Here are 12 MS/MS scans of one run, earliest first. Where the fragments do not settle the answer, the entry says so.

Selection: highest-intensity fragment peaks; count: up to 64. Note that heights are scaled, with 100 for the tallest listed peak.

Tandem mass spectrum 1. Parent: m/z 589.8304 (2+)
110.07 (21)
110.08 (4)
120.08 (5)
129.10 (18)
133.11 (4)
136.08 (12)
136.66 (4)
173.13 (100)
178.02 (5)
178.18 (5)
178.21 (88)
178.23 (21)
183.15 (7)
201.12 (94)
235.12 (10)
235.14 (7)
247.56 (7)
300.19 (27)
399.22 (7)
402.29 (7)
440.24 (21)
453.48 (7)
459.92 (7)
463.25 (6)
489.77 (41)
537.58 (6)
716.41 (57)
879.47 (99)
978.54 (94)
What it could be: {"TVVYQGERVK": 0.80, "other": 0.20}
Assignments:
- y1-H2O+, 129.10
- immonium Y, 136.08
- a2+, 173.13
- b2+, 201.12
- b3+, 300.19
- y3+, 402.29
- y7++, 440.24
- b4+, 463.25
- y8++, 489.77
- y6+, 716.41
- y7+, 879.47
- y8+, 978.54

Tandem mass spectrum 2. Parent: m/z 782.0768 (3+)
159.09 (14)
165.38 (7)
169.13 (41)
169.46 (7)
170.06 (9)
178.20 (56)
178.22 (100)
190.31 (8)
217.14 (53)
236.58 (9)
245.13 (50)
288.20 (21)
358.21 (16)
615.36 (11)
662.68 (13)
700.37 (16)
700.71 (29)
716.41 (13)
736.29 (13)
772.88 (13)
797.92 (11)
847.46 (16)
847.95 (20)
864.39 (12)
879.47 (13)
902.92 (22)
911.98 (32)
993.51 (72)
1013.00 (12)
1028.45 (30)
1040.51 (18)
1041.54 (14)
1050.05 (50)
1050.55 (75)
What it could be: {"LMIYEVSKRPSGVSDRFSGSK picked at isotope +1": 0.90}
Assignments:
- a2+, 217.14
- b2+, 245.13
- b3+, 358.21
- y18+++, 662.68
- y19+++, 700.37
- y19+++ isotope, 700.71
- y15++, 797.92
- y16++, 847.46
- y16++ isotope, 847.95
- y17++, 911.98
- y18++, 993.51
- y19-NH3++, 1041.54
- y19++, 1050.05
- y19++ isotope, 1050.55

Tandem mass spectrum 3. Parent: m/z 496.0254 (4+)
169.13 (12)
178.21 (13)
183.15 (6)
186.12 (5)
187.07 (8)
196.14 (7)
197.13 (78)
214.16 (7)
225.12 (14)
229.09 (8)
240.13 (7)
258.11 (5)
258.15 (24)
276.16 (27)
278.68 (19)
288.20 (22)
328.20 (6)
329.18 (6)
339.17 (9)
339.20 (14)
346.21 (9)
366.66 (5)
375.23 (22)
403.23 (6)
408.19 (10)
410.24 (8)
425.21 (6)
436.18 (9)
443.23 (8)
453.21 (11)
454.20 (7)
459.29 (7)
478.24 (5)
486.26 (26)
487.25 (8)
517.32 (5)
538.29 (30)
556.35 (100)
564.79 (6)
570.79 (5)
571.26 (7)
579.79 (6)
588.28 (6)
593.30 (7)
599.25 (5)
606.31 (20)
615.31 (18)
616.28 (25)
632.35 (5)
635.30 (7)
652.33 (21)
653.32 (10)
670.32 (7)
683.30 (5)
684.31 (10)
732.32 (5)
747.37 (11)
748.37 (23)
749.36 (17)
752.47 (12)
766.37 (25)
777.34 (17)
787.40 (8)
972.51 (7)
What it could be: {"AN[Deamidated]AGKPKDPTFTPVPIQAK": 0.90}
Assignments:
- b2+, 187.07
- b3+, 258.11
- y5++, 278.68
- y3-H2O+, 328.20
- y3-NH3+, 329.18
- internal PIQ, 339.20
- y3+, 346.21
- internal PIQA, 410.24
- b5-H2O+, 425.21
- b5+, 443.23
- y4+, 459.29
- y5+, 556.35
- b11++, 564.79
- b12-H2O++, 606.31
- b12++, 615.31
- y7+, 752.47
- b8-NH3+, 766.37

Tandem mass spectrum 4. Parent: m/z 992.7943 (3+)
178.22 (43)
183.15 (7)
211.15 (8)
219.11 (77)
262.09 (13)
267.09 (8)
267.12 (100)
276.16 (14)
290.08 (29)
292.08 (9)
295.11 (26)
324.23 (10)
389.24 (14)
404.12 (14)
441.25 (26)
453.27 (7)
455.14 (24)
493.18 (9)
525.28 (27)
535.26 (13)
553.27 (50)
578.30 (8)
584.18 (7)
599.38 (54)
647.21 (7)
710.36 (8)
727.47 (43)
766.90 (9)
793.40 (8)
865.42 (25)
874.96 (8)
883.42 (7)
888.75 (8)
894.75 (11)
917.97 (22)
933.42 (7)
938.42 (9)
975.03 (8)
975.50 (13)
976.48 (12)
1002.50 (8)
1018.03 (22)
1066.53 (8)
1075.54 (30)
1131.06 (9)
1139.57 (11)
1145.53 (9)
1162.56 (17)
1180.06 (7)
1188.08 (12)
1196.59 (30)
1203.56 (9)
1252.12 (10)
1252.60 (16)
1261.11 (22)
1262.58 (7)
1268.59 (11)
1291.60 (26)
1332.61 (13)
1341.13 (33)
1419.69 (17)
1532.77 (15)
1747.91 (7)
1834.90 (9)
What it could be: {"YMC[Carbamidomethyl]ENQDSISSKLKEC[Carbamidomethyl]C[Carbamidomethyl]DKPLLEK picked at isotope +1": 0.99}
Assignments:
- internal PL-CO, 183.15
- internal PL, 211.15
- internal C[Carbamidomethyl]E-CO, 262.09
- a2+, 267.12
- y2+, 276.16
- internal C[Carbamidomethyl]E, 290.08
- internal MC[Carbamidomethyl], 292.08
- b2+, 295.11
- internal PLL, 324.23
- y3+, 389.24
- internal C[Carbamidomethyl]EN, 404.12
- internal PLLE, 453.27
- b3+, 455.14
- b4+, 584.18
- y5+, 599.38
- y6+, 727.47
- y12++, 766.90
- y15++, 917.97
- y17++, 1018.03
- y18-H2O++, 1066.53
- y18++, 1075.54
- y19-NH3++, 1131.06
- y19++, 1139.57
- y9-NH3+, 1145.53
- y9+, 1162.56
- y20-NH3++, 1188.08
- y20++, 1196.59
- y21-H2O++, 1252.12
- y21-NH3++, 1252.60
- y21++, 1261.11
- y10+, 1291.60
- y22-NH3++, 1332.61
- y22++, 1341.13
- y11+, 1419.69
- y12+, 1532.77
- y14+, 1747.91

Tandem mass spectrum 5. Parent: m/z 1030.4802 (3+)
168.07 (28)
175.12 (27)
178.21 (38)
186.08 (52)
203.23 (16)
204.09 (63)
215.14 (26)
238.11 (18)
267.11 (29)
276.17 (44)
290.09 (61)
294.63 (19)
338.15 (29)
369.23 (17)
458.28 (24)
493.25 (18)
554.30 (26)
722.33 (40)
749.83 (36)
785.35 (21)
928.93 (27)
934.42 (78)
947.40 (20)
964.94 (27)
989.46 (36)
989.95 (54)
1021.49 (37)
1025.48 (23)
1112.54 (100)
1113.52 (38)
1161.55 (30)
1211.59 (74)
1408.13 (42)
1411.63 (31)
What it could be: {"LGQEGVQREDVPPADLSDQVPDTESETR and a sodium ion in place of a proton (+21.982 Da), position not fixed by the fragments": 0.40, "other": 0.60}
Assignments:
- y1+, 175.12
- y4-NH3++, 238.11
- y2+, 276.17
- y6+, 722.33
- y13++, 749.83
- y8+, 934.42
- b18++, 964.94
- y18++, 989.46
- y18++ isotope, 989.95
- b10+, 1112.54
- y10+, 1161.55
- b11+, 1211.59

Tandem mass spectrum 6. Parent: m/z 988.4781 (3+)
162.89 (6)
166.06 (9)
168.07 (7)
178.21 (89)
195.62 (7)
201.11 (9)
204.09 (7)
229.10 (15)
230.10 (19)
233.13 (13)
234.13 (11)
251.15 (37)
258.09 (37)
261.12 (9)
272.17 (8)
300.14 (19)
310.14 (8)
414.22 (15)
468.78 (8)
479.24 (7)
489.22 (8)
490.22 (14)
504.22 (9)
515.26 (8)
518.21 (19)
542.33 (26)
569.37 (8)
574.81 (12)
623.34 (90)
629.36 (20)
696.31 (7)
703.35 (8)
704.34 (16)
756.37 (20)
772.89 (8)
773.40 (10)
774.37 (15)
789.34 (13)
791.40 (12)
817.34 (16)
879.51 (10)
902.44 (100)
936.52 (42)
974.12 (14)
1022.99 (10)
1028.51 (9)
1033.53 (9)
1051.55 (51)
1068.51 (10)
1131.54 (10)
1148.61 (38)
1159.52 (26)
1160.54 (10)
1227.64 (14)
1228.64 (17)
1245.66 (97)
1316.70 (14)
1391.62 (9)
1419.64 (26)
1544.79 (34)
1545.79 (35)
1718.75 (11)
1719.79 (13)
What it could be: {"IHYTSTAQPC[Carbamidomethyl]PYPMAPPN[Deamidated]GHLSPVQAK": 0.98}
Assignments:
- internal PM-CO, 201.11
- internal PM, 229.10
- internal PC[Carbamidomethyl]-CO, 230.10
- internal PY-CO, 233.13
- b2+, 251.15
- internal PC[Carbamidomethyl], 258.09
- internal PY, 261.12
- internal PMA, 300.14
- b3+, 414.22
- internal PYPM, 489.22
- internal PPN[Deamidated]GH, 504.22
- b4+, 515.26
- internal PC[Carbamidomethyl]PY, 518.21
- y5+, 542.33
- y11++, 574.81
- y12++, 623.34
- y6+, 629.36
- b6+, 703.35
- b7-H2O+, 756.37
- y8+, 879.51
- b8+, 902.44
- y9+, 936.52
- y19-NH3++, 1022.99
- y10-H2O+, 1033.53
- y10+, 1051.55
- y11+, 1148.61
- b10+, 1159.52
- y12-H2O+, 1227.64
- y12-NH3+, 1228.64
- y12+, 1245.66
- y13+, 1316.70
- b12+, 1419.64
- y15+, 1544.79
- y15+ isotope, 1545.79
- b15+, 1718.75

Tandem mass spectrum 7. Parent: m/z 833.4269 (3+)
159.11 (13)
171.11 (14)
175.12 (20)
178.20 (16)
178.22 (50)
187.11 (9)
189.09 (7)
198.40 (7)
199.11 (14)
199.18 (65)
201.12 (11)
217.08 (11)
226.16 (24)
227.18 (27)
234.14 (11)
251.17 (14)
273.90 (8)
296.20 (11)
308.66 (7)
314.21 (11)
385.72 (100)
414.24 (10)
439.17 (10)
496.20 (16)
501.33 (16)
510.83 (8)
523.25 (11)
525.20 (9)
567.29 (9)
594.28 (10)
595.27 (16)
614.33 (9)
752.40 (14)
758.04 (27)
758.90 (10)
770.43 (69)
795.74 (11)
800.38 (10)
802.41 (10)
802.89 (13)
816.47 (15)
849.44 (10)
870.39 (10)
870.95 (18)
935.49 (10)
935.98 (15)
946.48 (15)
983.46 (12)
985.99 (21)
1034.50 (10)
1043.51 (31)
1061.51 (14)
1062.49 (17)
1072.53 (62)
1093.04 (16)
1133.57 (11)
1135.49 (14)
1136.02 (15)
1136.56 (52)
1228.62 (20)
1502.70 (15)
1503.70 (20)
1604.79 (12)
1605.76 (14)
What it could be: {"LISVDTEHSNIYLQN[Deamidated]GPDRIGR": 0.90}
Assignments:
- internal SV-CO, 159.11
- internal IG, 171.11
- y1+, 175.12
- internal SV, 187.11
- internal DT-CO, 189.09
- a2+, 199.18
- internal IS, 201.12
- internal DT, 217.08
- b2+, 227.18
- y4++, 251.17
- b3-H2O+, 296.20
- b3+, 314.21
- y7++, 385.72
- y4+, 501.33
- y20+++, 758.04
- y13++, 758.90
- y7+, 770.43
- y21+++, 795.74
- y14++, 802.41
- y15++, 870.95
- y17++, 985.99
- y18-H2O++, 1034.50
- y18++, 1043.51
- y19++, 1093.04
- y20++, 1136.56

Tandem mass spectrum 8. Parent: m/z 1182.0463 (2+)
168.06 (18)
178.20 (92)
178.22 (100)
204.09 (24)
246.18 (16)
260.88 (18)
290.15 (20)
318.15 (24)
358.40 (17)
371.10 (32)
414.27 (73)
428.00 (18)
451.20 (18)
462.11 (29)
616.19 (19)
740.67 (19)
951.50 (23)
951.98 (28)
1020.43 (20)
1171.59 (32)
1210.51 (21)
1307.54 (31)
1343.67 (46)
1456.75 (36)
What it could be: {"C[Pyro-carbamidomethyl]SC[Carbamidomethyl]APGYKLGDDLLQC[Carbamidomethyl]QPAVK": 0.40, "other": 0.60}
Assignments:
- y2+, 246.18
- internal PGY, 318.15
- y4+, 414.27
- b4+, 462.11
- b6+, 616.19
- y17++, 951.50
- b9+, 1020.43
- y12+, 1343.67
- y13+, 1456.75

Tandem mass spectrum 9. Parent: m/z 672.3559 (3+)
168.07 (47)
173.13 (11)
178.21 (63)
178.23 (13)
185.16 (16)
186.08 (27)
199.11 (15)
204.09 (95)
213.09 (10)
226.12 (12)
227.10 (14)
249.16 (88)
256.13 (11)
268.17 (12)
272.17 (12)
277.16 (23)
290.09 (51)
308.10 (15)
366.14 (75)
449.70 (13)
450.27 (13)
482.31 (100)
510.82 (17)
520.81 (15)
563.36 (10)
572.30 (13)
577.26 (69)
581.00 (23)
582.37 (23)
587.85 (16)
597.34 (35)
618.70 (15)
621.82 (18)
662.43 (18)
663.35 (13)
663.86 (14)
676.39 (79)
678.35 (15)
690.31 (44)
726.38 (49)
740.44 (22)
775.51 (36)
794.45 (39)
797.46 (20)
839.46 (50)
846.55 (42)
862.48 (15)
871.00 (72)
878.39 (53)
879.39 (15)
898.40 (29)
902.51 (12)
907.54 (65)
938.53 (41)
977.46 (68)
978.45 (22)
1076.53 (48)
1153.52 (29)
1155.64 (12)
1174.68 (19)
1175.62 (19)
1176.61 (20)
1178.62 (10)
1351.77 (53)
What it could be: {"KYADGEVDVVVLEDPLPR picked at isotope +1": 0.90}
Assignments:
- y2+, 272.17
- y4+, 482.31
- y5+, 597.34
- y6+, 726.38
- y7+, 839.46
- b8+, 878.39
- y8+, 938.53
- b9+, 977.46
- b10+, 1076.53

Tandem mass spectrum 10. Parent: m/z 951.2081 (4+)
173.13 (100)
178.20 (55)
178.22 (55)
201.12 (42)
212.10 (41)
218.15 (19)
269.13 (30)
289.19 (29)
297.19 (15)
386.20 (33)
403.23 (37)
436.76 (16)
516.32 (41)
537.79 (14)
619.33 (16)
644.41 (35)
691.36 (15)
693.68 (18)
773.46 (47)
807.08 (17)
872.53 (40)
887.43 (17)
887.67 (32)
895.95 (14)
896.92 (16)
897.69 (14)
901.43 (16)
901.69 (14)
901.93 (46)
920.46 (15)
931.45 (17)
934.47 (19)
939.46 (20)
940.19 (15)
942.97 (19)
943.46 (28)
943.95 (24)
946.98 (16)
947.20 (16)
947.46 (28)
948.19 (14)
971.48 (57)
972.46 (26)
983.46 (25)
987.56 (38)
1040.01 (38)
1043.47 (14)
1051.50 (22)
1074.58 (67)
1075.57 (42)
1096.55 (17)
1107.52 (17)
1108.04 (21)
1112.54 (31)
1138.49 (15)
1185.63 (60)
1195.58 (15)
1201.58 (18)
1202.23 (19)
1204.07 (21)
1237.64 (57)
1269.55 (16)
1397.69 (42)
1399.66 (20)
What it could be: no confident match

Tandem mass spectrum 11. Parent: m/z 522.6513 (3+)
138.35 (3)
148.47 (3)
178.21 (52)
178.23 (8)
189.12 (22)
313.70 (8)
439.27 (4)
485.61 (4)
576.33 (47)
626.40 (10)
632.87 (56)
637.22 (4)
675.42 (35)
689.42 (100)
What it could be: {"LSLRRPALEDLLLG": 0.90}
Assignments:
- y2+, 189.12
- b10++, 576.33
- b11++, 632.87
- b12++, 689.42

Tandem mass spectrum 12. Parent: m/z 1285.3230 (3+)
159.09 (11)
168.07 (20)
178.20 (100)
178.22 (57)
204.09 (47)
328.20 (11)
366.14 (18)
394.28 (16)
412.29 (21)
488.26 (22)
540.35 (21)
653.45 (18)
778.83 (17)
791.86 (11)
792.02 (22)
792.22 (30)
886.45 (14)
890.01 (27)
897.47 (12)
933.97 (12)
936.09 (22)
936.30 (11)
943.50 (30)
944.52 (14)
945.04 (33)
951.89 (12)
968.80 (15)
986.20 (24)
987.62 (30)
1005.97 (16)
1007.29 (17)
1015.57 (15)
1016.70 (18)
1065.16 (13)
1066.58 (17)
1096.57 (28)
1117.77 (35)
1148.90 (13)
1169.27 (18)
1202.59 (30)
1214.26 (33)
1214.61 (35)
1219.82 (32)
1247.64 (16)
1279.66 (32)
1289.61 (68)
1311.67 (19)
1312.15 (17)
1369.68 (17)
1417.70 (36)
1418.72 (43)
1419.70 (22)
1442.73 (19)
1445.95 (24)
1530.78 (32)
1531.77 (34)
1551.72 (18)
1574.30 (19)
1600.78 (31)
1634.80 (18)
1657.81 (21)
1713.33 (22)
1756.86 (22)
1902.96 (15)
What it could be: {"LVKAQLSNDFDEYIMAIEQIIKSGSDEVQVGQQR picked at isotope +2": 0.65, "LVKAQLSNDFDEYIMAIEQ[Deamidated]IIKSGSDEVQVGQQR picked at isotope +1": 0.15, "LVKAQLSN[Deamidated]DFDEYIMAIEQIIKSGSDEVQVGQQR picked at isotope +1": 0.10}
A deamidated peptide is hard to tell from a heavier isotope of the unmodified one.
Assignments under the best match:
- b4-H2O+, 394.28
- b4+, 412.29
- y4+, 488.26
- b5+, 540.35
- b6+, 653.45
- y8+, 943.50
- y11+, 1202.59
- b11-NH3+, 1214.61
- y12+, 1289.61
- y13+, 1417.70
- y13+ isotope, 1418.72
- y14+, 1530.78

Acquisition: The sample was taken from Macaca mulatta. Cleavage enzyme: trypsin. Instrument used: Orbitrap Fusion Lumos. Fragmentation used: HCD.